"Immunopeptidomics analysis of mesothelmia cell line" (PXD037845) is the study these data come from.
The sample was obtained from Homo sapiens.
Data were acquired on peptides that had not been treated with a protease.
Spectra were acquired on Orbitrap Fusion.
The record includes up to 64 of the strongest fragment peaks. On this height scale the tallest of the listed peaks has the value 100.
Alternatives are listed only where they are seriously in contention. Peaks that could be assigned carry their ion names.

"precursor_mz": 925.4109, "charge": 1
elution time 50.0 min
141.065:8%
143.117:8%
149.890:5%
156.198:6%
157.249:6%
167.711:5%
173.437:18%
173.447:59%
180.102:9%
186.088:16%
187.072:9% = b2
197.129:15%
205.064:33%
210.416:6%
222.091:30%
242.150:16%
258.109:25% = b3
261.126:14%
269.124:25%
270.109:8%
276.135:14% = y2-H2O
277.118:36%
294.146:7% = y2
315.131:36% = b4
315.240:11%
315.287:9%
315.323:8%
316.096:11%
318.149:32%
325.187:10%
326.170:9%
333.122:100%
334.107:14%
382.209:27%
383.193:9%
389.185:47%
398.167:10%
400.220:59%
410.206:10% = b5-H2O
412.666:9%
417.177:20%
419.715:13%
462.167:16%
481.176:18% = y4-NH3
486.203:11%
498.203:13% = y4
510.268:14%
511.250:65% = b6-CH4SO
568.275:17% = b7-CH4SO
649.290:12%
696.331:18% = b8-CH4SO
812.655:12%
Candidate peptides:
  GEAGIM(ox)GQF, probability 0.90
Mods: oxidation on M6; Molecular formula: C39H60N10O14S; From protein: Ephrin type-A receptor 2 (EPHA2, P29317); Location: 662-670; Taxon: Homo sapiens